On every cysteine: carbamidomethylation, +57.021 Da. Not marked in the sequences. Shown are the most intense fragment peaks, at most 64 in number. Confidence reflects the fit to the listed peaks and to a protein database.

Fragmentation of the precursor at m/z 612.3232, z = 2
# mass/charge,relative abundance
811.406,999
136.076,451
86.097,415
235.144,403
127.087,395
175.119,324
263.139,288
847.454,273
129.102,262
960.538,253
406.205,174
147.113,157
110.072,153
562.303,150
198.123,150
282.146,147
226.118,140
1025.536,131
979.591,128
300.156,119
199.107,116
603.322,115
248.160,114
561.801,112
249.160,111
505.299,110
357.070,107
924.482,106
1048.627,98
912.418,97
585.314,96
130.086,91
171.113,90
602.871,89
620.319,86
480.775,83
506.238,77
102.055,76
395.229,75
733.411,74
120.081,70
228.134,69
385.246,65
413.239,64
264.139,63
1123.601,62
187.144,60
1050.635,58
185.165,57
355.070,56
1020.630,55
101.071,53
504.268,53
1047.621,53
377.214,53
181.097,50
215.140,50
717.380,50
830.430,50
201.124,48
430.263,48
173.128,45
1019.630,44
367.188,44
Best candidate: TPTLPEHTATR [99%]
Molecular formula: C52H86N16O18
Theoretical neutral mass: 1222.6306 Da
Error: +1.0 ppm
Share of listed intensity explained: 41%
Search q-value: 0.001
Residues whose order the peaks leave open: P5-E6, H7-T10
Ions assigned:
811.406	y7
86.097	L/I immonium
175.119	y1
406.205	y7^2
110.072	H immonium
562.303	y10^2 M+1
282.146	b3-18
1025.536	y9
300.156	b3
199.107	b2
603.322	precursor-18^2
561.801	y10^2
924.482	y8
585.314	y5
171.113	a2
102.055	E immonium
395.229	b4-18
385.246	a4
413.239	b4
504.268	y9-18^2
181.097	b2-18

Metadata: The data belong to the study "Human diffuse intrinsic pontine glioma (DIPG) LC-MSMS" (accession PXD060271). Species sampled: Homo sapiens. Recorded for this sample: material: cells; extract: anti-Flag immunoprecipitation. Proteins were cut into peptides with trypsin. Fragment spectra were generated by HCD and measured on Q Exactive HF.